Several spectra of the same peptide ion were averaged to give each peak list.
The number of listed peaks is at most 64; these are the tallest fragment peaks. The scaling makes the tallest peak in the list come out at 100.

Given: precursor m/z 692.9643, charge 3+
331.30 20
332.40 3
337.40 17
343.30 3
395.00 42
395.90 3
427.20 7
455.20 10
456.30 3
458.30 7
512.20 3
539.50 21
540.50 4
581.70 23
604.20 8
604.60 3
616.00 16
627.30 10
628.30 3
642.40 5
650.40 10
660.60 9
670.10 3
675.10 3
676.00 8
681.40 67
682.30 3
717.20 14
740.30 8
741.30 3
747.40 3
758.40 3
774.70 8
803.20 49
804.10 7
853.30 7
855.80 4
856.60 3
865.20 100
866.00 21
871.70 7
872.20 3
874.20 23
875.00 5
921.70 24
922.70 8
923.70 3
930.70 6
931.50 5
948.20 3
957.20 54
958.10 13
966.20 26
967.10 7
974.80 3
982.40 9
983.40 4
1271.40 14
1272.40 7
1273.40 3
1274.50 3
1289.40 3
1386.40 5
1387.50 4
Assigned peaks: y3 at 331.30; y6++ at 337.40; y7++ at 395.00; y10++ at 539.50; y12++ at 660.60; y13++ at 717.20; y14++ at 774.70; y15++ at 803.20; y16++ at 871.70; y16+++ at 581.70; y17+++ at 616.00; y18+++ at 650.40; b7 at 758.40; b12 at 1289.40; b16++ at 874.20; b4-H2O at 455.20; b5-H2O at 512.20; b6-H2O at 627.30; b7-H2O at 740.30; b8-H2O at 853.30; b9-H2O at 982.40; b12-H2O at 1271.40; b18-H2O++ at 957.20; b16-H2O++ or b16-NH3++ at 865.20; b18++ or y18-NH3++ at 966.20; b4-H2O iso1 at 456.30; b6-H2O iso1 at 628.30; b7-H2O iso1 at 741.30; b9-H2O iso1 at 983.40; b12-H2O iso1 at 1272.40
Top candidate: ECCHGDLLECADDRADLAK - 0.99
PTMs: none | Monoisotopic mass: 2075.8711 Da | Intensity explained: 67% | Bonds covered: 11 of 18 | Protein: Albumin (ALB, P02769) | Taxon: Bos taurus | Residues whose order the peaks leave open: L8-E9, C10-D12, R14-D16, L17-K19

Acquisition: The sample under study is from Bos taurus. Fragmentation method: CID. Fragment m/z values are accurate only to about 0.5.